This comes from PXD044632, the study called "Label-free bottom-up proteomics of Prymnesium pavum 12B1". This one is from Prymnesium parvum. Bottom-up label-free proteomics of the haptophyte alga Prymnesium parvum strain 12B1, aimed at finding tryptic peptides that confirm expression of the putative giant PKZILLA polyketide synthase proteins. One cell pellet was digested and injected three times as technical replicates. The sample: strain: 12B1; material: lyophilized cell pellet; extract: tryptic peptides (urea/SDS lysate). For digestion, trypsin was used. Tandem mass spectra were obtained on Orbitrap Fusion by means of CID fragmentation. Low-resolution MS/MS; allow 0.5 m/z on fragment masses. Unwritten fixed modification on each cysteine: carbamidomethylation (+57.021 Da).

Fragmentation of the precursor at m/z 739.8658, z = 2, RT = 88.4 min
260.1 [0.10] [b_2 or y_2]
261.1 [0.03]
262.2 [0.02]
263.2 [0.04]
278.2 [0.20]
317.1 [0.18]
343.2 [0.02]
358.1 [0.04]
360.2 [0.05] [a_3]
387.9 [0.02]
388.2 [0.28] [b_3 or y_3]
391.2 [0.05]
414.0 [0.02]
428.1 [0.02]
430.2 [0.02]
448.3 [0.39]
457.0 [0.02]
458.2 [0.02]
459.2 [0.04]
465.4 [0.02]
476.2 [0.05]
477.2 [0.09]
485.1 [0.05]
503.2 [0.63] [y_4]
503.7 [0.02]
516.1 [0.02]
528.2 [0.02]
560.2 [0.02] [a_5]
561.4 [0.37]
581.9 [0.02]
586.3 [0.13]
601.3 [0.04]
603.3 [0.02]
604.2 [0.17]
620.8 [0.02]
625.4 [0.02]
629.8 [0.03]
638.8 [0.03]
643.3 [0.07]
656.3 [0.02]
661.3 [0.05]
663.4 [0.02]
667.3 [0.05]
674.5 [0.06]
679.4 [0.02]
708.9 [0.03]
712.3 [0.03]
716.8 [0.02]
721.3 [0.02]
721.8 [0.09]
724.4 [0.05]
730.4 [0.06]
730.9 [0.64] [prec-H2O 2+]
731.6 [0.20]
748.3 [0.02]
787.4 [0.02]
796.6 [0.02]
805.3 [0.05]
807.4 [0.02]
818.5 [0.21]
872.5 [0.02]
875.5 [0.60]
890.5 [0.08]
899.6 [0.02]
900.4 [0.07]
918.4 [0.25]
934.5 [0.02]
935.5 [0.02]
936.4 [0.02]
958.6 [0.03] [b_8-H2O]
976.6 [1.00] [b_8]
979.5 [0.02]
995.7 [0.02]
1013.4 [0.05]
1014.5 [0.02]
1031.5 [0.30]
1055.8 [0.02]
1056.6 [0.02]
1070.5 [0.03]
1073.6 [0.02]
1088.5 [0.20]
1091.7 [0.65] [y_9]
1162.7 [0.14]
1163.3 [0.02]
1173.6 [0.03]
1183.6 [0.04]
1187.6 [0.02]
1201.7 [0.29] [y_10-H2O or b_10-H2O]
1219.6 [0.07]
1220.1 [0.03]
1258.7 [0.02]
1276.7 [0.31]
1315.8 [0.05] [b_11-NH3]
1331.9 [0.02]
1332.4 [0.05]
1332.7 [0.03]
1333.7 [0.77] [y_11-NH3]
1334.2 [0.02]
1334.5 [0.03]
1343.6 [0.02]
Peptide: QMKEAMQEDKLK [75%]
Observed mass: 1477.717 Da